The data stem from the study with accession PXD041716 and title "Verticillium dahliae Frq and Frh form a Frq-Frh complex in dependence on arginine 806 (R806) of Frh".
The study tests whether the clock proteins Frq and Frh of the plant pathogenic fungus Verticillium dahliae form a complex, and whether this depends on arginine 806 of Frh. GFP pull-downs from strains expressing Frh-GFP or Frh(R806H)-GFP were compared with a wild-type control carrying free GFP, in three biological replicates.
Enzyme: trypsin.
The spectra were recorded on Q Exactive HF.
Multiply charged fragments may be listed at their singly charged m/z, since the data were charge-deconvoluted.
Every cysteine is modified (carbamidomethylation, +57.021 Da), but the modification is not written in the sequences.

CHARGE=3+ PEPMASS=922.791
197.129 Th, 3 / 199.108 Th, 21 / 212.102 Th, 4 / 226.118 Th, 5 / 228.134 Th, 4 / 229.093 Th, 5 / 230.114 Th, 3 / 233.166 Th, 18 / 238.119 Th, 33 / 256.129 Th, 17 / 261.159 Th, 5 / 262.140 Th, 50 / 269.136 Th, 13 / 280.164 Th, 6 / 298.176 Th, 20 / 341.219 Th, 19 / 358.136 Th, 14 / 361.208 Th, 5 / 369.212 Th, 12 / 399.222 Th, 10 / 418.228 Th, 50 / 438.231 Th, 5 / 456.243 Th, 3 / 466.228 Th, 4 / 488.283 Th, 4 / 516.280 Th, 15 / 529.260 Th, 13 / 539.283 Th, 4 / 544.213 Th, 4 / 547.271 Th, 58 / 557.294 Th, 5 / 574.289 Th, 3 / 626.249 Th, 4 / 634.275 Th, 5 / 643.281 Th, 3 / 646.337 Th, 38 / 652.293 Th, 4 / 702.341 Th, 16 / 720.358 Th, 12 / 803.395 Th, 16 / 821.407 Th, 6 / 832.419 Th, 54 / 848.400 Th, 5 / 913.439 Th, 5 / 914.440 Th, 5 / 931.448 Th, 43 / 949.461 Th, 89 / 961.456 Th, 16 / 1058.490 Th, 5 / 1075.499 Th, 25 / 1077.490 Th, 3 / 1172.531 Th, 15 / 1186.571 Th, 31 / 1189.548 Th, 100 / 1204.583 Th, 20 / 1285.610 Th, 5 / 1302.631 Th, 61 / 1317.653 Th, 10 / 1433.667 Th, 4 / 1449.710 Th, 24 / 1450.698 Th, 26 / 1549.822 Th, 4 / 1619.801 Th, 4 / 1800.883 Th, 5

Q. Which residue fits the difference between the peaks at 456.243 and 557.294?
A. With a residue mass of 101.048, threonine (T) matches the gap of 101.051.

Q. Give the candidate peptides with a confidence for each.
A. TPVTGTYTQPTGLFINNEWVEGVDK (very strong, 99%)

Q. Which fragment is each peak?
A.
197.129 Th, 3 int. PV / 199.108 Th, 21 b2 / 212.102 Th, 4 int. TQ-H2O / 226.118 Th, 5 int. QP / 228.134 Th, 4 int. IN / 229.093 Th, 5 int. NN / 230.114 Th, 3 int. TQ / 233.166 Th, 18 int. LF-CO / 238.119 Th, 33 int. PTG-H2O / 256.129 Th, 17 int. PTG / 261.159 Th, 5 int. LF / 262.140 Th, 50 y2 / 269.136 Th, 13 unassigned / 280.164 Th, 6 b3-H2O / 298.176 Th, 20 b3 / 341.219 Th, 19 unassigned / 358.136 Th, 14 int. NNE / 361.208 Th, 5 y3 / 369.212 Th, 12 int. PTGL / 399.222 Th, 10 b4 / 418.228 Th, 50 y4 / 438.231 Th, 5 b5-H2O / 456.243 Th, 3 b5 / 466.228 Th, 4 unassigned / 488.283 Th, 4 int. LFIN / 516.280 Th, 15 int. PTGLF / 529.260 Th, 13 y5-H2O / 539.283 Th, 4 b6-H2O / 544.213 Th, 4 int. NNEW / 547.271 Th, 58 y5 / 557.294 Th, 5 b6 / 574.289 Th, 3 unassigned / 626.249 Th, 4 unassigned / 634.275 Th, 5 unassigned / 643.281 Th, 3 unassigned / 646.337 Th, 38 y6 / 652.293 Th, 4 unassigned / 702.341 Th, 16 b7-H2O / 720.358 Th, 12 b7 / 803.395 Th, 16 b8-H2O / 821.407 Th, 6 b8 / 832.419 Th, 54 y7 / 848.400 Th, 5 unassigned / 913.439 Th, 5 unassigned / 914.440 Th, 5 unassigned / 931.448 Th, 43 b9-H2O / 949.461 Th, 89 b9 / 961.456 Th, 16 y8 / 1058.490 Th, 5 y9-NH3 / 1075.499 Th, 25 y9 / 1077.490 Th, 3 unassigned / 1172.531 Th, 15 y10-NH3 / 1186.571 Th, 31 b12-H2O / 1189.548 Th, 100 y10 / 1204.583 Th, 20 b12 / 1285.610 Th, 5 y11-NH3 / 1302.631 Th, 61 y11 / 1317.653 Th, 10 b13 / 1433.667 Th, 4 unassigned / 1449.710 Th, 24 y12 / 1450.698 Th, 26 unassigned / 1549.822 Th, 4 unassigned / 1619.801 Th, 4 y14 / 1800.883 Th, 5 y16-NH3

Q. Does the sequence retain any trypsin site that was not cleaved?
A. Zero.